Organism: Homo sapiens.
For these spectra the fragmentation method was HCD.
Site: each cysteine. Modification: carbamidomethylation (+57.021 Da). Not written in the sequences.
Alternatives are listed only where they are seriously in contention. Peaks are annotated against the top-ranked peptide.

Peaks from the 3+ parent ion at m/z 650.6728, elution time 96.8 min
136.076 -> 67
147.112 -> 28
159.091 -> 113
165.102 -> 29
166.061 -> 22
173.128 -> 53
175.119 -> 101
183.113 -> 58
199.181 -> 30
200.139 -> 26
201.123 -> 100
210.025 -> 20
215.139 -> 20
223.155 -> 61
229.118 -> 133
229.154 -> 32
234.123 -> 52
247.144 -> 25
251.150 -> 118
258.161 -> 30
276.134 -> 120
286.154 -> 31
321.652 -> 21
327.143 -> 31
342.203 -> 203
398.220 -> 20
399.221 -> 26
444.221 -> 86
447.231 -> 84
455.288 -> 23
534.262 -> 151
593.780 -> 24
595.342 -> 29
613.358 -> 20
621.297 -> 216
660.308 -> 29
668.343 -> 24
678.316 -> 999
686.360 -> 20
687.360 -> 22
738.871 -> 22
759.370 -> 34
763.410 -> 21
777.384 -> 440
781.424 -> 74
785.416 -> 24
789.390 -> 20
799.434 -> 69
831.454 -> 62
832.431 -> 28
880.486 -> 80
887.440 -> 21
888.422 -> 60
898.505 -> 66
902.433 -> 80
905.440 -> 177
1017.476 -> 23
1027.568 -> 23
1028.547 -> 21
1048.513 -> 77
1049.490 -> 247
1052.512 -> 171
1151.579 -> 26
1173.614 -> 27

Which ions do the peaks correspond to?
175.119: y1 +R
447.231: y4 +GSQ
534.262: y5 +S
621.297: y6 +S
678.316: y7 +G
777.384: y8 +V
905.440: y9 +Q
1052.512: y10 +F
1151.579: y11 +V
229.118: b2 +LD
342.203: b3 +L
455.288: b4 +L
613.358: b6 +GT
799.434: b7 +W
898.505: b8 +V
286.154: y2-NH3
660.308: y7-H2O
759.370: y8-H2O
887.440: y9-H2O
888.422: y9-NH3
444.221: y9-H2O++
595.342: b6-H2O
781.424: b7-H2O
880.486: b8-H2O
1027.568: b9-H2O
201.123: a2
247.144: internal VF
276.134: internal FQ
399.221: internal DLLG
159.091: imm. W

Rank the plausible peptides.
LDLLGTWVFQVGSSGSQR (secure)